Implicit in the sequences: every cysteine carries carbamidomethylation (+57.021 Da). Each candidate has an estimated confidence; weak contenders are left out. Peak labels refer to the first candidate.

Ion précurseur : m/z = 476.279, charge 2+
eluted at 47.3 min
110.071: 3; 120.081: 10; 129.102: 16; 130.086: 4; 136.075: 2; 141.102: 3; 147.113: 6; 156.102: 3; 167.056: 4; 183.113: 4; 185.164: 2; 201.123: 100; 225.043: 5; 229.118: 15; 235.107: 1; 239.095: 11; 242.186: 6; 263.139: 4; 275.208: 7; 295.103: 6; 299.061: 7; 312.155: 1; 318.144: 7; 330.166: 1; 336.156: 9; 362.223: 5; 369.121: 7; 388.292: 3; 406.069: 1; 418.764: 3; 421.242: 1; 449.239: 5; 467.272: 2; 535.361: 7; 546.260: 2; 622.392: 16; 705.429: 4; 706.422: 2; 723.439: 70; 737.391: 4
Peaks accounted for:
147.113,y1 +K
275.208,y2 +K
388.292,y3 +L
535.361,y4 +F
622.392,y5 +S
723.439,y6 +T
362.223,y6²⁺
418.764,y7²⁺ +I
229.118,b2 +DI
330.166,b3 +T
129.102,y1-H2O
130.086,y1-NH3
705.429,y6-H2O
312.155,b3-H2O
546.260,b5-H2O
201.123,a2
467.272,prec-H2O²⁺
235.107,internal-SF
242.186,internal-LK
318.144,internal-TSF-H2O
336.156,internal-TSF
449.239,internal-ITSF
120.081,imm. F
Hits:
#1 DITSFLKK, 0.99
Mods: none; Molecular formula: C44H74N10O13; Calculated monoisotopic mass: 950.5437 Da; Matched intensity: 81%; Bonds covered: 7 of 7; Protein: Cytochrome P450 2U1 (CYP2U1, Q7Z449); Protein positions: 293-300; Organism: Homo sapiens; Order not fixed by the main ion series: none

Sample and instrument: The sample under study is from Homo sapiens. Proteins were cut into peptides with trypsin. Fragmentation method: HCD.